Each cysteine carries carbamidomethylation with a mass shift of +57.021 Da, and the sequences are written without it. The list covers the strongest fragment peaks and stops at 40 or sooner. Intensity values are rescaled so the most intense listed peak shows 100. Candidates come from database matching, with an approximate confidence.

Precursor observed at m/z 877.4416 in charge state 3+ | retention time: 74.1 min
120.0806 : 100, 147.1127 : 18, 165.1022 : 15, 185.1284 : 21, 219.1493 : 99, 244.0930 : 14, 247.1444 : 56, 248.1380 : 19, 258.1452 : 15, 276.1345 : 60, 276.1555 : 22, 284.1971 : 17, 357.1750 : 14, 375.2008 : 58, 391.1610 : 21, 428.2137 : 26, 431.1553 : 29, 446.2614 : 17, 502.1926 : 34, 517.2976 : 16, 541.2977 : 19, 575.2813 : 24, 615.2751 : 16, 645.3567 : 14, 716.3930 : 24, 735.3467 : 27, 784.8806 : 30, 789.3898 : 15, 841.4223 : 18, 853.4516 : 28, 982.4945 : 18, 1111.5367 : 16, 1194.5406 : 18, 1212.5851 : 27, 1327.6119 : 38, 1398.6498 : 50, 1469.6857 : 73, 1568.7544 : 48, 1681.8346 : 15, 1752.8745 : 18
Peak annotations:
| m/z | ion |
|---|---|
| 147.1127 | y1 +K |
| 276.1555 | y2 +E |
| 446.2614 | y4 +AV |
| 517.2976 | y5 +A |
| 645.3567 | y6 +Q |
| 716.3930 | y7 +A |
| 853.4516 | y8 +H |
| 982.4945 | y9 +E |
| 1111.5367 | y10 +E |
| 1212.5851 | y11 +T |
| 1327.6119 | y12 +D |
| 1398.6498 | y13 +A |
| 1469.6857 | y14 +A |
| 735.3467 | y14²⁺ |
| 1568.7544 | y15 +V |
| 784.8806 | y15²⁺ |
| 1681.8346 | y16 +I |
| 841.4223 | y16²⁺ |
| 1752.8745 | y17 +A |
| 247.1444 | b2 +VF |
| 375.2008 | b3 +Q |
| 258.1452 | y2-H2O |
| 219.1493 | a2 |
| 185.1284 | int(AI) |
| 244.0930 | int(GDA) |
| 248.1380 | int(FQ-CO) |
| 276.1345 | int(FQ) |
| 284.1971 | int(AIV) |
| 357.1750 | int(GDAI) |
| 391.1610 | int(FGDA) |
| 120.0806 | imm. F |
Peptide matches:
- VFQFGDAIAIVAADTEEHAQAAVEK [99%]
PTMs: none
Explained intensity: 84%
Bond coverage: 18 of 24
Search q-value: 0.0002
Measured neutral mass: 2629.303 Da
Residues the ladder does not order: V1-F2, F4-I8, A22-V23

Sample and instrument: Enzyme used for proteolysis: trypsin. The measurements used Orbitrap Exploris 480 as the mass spectrometer and HCD for fragmentation.